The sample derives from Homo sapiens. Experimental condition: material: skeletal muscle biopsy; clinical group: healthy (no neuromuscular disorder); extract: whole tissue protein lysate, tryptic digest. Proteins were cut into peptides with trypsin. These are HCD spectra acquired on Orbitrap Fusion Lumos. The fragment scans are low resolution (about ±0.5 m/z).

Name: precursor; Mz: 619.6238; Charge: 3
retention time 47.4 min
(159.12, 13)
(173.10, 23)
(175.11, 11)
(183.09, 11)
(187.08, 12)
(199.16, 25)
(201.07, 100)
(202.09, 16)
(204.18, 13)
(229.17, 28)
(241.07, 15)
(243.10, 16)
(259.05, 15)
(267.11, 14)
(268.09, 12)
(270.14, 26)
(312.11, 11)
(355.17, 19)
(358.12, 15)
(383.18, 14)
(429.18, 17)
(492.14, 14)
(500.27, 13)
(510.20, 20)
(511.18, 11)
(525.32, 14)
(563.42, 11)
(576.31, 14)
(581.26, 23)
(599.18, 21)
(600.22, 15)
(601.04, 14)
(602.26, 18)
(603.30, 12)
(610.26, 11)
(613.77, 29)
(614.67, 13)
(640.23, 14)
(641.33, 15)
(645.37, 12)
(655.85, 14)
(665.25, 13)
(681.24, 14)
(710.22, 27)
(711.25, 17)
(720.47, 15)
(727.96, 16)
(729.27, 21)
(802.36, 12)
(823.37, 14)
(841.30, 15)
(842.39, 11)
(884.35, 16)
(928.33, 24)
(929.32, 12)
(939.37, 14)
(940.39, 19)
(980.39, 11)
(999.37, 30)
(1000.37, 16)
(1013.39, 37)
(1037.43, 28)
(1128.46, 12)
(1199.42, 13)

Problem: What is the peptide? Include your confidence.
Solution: QSALEEAEASLEHEEGK (prob. 99%)

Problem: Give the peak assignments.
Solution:
201.07  b4++
204.18  y2
259.05  a3
500.27  y9++
599.18  y5
613.77  precursor-H2O+++
640.23  b6-H2O
665.25  y12++
710.22  y6-H2O
729.27  b7 or y13++
841.30  y7
928.33  y8
999.37  y9
1000.37  y9 isotope
1128.46  y10
1199.42  y11

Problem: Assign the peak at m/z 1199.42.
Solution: The peak at m/z 1199.42 is y11: the last 11 residues (AEASLEHEEGK), charge 1+.

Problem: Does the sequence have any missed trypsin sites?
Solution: No, none.

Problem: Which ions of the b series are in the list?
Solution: b4.